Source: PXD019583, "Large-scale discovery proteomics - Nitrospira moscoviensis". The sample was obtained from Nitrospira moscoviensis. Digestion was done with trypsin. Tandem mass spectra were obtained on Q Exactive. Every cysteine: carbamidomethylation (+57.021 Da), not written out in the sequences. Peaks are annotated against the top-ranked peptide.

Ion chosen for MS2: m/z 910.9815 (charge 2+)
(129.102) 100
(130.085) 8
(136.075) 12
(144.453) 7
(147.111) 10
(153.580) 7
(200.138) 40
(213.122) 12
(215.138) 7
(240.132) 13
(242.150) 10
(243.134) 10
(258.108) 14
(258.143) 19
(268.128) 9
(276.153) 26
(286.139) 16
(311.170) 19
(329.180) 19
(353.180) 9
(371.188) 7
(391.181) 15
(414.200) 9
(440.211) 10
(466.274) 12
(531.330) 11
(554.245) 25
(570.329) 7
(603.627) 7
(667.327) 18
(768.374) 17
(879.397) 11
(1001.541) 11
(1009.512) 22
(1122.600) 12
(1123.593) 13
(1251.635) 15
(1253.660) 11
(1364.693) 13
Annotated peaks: y1-H2O (129.10) | b2 (200.14) | y2 (276.15) | y4 (554.25) | y8 (1009.51) | b3-H2O (311.17) | y2-H2O (258.14) | b3 (329.18) | y5 (667.33) | y6 (768.37) | y10 (1251.64) | y3 (391.18) | internal EQ (258.11) | Y immonium (136.08) | y9 (1122.60) | y7-NH3 (879.40) | internal QI (242.15) | b4-NH3 (440.21) | y1 (147.11) | internal IE (243.13) | internal EQI-H2O (353.18) | y1-NH3 (130.09) | b5 (570.33) | internal TL (215.14) | internal EQI (371.19)
Putative peptide: AKEQIEILQTLYDEK, firm, 99%
PTMs: none; Chemical formula: C81H133N19O28; Precursor error: -4.6 ppm; Taxon: Nitrospira moscoviensis